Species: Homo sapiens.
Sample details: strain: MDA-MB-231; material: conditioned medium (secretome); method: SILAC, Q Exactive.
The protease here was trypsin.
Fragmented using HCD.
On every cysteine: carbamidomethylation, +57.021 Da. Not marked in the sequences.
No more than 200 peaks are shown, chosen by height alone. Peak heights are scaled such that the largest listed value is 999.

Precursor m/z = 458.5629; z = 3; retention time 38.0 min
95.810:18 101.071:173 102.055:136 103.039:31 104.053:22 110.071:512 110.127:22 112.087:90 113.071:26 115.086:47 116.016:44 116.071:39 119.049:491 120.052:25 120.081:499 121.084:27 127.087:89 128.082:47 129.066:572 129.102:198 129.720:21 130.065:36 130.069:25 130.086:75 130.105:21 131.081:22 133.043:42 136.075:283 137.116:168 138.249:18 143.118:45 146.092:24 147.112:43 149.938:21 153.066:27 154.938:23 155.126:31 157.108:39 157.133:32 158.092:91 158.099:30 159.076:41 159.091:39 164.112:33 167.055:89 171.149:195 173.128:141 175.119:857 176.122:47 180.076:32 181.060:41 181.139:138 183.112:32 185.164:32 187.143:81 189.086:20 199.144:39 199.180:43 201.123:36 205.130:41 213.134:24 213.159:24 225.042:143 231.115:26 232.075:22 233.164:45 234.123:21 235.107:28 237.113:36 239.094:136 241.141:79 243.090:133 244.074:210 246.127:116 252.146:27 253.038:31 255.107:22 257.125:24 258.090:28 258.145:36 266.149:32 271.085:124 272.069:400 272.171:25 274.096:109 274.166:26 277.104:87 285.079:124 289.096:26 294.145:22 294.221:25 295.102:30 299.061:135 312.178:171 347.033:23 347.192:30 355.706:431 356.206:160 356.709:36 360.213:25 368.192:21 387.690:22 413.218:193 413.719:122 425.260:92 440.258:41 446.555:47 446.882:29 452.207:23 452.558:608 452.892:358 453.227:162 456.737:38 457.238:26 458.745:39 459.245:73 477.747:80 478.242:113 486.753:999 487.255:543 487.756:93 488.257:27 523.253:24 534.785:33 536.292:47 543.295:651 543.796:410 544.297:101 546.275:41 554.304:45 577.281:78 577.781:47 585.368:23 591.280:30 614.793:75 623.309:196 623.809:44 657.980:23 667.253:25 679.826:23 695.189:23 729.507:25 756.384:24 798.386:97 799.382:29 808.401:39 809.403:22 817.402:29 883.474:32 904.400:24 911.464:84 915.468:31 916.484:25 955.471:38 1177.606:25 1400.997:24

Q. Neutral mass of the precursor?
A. Multiplying (m/z − 1.00728) by 3 gives a neutral mass of 1372.667 Da.

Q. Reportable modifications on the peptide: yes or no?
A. Negative.

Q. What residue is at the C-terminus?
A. R, that is, arginine.

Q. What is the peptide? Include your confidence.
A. QCIFDRELHR (confident)

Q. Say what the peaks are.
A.
  101.071 a1
  102.055 imm(E)
  110.071 imm(H)
  112.087 imm(R-NH3)
  120.081 imm(F)
  121.084 imm(F) M+1
  133.043 imm(C(cam))
  157.108 y1-H2O
  158.092 y1-NH3
  175.119 y1
  176.122 y1 M+1
  213.134 y3²⁺
  271.085 b2-H2O
  272.069 b2-NH3
  289.096 b2
  312.178 y2
  347.192 y5-NH3²⁺
  355.706 y5²⁺
  356.206 y5²⁺ M+1
  356.709 y5²⁺ M+2
  413.218 y6²⁺
  413.719 y6²⁺ M+1
  425.260 y3
  452.558 precursor-H2O³⁺
  452.892 precursor-H2O³⁺ M+1
  453.227 precursor-H2O³⁺ M+2
  477.747 y7-H2O²⁺
  478.242 y7-NH3²⁺
  486.753 y7²⁺
  487.255 y7²⁺ M+1
  487.756 y7²⁺ M+2
  488.257 y7²⁺ M+3
  534.785 y8-NH3²⁺
  536.292 y4-H2O
  543.295 y8²⁺
  543.796 y8²⁺ M+1
  544.297 y8²⁺ M+2
  554.304 y4
  591.280 b9-H2O²⁺
  614.793 y9-NH3²⁺
  623.309 y9²⁺
  623.809 y9²⁺ M+1
  808.401 y6-NH3
  809.403 y6-NH3 M+1
  955.471 y7-NH3

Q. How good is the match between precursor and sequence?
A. -0.1 ppm, based on a calculated m/z of 458.5629.

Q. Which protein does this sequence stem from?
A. Laminin subunit gamma-2 (LAMC2, Q13753), residues 36 to 45.